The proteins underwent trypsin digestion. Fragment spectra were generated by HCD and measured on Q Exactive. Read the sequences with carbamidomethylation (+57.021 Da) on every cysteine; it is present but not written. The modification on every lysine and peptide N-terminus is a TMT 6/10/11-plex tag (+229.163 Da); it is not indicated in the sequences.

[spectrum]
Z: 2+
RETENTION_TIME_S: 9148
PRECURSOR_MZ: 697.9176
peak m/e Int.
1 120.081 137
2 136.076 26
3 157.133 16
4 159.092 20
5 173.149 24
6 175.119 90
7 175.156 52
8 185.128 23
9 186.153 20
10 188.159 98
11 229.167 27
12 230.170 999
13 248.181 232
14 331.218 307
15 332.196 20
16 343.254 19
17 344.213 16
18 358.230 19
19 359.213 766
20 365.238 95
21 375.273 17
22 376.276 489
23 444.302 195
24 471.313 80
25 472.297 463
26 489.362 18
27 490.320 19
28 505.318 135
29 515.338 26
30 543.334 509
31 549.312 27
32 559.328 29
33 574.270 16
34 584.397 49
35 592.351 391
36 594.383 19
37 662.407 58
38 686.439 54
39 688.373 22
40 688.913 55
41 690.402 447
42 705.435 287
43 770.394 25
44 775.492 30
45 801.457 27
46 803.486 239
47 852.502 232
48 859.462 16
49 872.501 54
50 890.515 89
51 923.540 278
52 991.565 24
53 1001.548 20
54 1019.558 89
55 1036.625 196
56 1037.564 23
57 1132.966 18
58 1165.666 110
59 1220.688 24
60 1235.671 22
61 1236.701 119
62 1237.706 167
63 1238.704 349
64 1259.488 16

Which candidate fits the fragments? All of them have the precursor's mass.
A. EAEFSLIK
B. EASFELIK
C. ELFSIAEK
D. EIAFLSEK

D, i.e. EIAFLSEK.

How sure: 0.99
Assigned peaks: 120.081 -> imm. F, 157.133 -> int IA-CO, 185.128 -> int IA, 230.170 -> intact tag, 331.218 -> a1, 332.196 -> int IAF, 344.213 -> y4-H2O^2, 359.213 -> b1, 376.276 -> y1, 444.302 -> a2, 472.297 -> b2, 505.318 -> y2, 515.338 -> a3, 543.334 -> b3, 592.351 -> y3, 662.407 -> a4, 688.913 -> prec-H2O^2, 690.402 -> b4, 705.435 -> y4, 775.492 -> a5, 803.486 -> b5, 852.502 -> y5, 872.501 -> b6-H2O, 890.515 -> b6, 923.540 -> y6, 991.565 -> a7, 1001.548 -> b7-H2O, 1019.558 -> b7, 1036.625 -> y7